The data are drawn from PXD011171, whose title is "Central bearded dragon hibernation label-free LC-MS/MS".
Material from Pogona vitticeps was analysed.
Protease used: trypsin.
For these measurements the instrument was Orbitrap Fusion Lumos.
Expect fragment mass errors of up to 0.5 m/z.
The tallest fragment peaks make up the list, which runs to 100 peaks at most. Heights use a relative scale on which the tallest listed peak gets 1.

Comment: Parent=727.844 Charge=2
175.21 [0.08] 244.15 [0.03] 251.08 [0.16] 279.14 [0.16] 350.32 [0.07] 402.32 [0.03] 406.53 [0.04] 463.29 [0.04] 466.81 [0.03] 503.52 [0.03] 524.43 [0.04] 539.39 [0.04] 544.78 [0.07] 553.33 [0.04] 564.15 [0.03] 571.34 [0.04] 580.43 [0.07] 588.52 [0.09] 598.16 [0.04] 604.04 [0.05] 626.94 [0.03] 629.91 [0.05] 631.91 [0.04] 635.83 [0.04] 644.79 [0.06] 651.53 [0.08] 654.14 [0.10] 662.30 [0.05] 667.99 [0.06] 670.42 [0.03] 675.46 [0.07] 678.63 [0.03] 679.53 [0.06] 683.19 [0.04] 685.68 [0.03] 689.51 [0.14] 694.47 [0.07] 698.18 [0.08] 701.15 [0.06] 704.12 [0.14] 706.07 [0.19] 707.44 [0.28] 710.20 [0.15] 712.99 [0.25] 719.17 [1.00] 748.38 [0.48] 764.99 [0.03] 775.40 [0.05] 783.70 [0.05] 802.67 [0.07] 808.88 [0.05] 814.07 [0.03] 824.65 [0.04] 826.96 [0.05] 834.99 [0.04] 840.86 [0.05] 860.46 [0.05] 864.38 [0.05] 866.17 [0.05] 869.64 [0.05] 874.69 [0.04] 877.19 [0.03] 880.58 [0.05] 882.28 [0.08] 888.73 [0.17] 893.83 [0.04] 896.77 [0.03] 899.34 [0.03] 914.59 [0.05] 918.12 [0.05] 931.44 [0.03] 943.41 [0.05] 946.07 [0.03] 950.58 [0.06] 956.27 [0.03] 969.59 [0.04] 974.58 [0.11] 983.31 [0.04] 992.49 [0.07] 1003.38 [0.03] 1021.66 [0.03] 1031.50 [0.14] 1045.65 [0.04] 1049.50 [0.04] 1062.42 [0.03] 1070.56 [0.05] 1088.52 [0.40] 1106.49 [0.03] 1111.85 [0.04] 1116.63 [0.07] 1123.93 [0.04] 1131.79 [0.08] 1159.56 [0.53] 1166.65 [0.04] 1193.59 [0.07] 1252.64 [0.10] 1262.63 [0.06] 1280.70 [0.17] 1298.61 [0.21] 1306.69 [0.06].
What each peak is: 175.21 [y1] | 251.08 [a2] | 279.14 [b2] | 350.32 [b3] | 463.29 [y5] | 651.53 [y7] | 689.51 [b7-H2O] | 707.44 [b7] | 719.17 [parent-H2O++] | 748.38 [y8] | 974.58 [b10-H2O or y10-NH3] | 992.49 [b10] | 1031.50 [b11-H2O or y11-NH3] | 1049.50 [b11] | 1088.52 [b12-H2O or y12-NH3] | 1106.49 [b12] | 1159.56 [y13-NH3] | 1193.59 [b13] | 1252.64 [a14] | 1262.63 [b14-H2O] | 1280.70 [b14] | 1306.69 [y14-NH3]
Candidate peptides:
1. MFAGGSRPSTGGSSR - 0.99
Elemental formula: C58H95N21O21S | Bonds covered: 9 of 14 | Taxon: Pogona vitticeps | Neutral mass: 1453.673 Da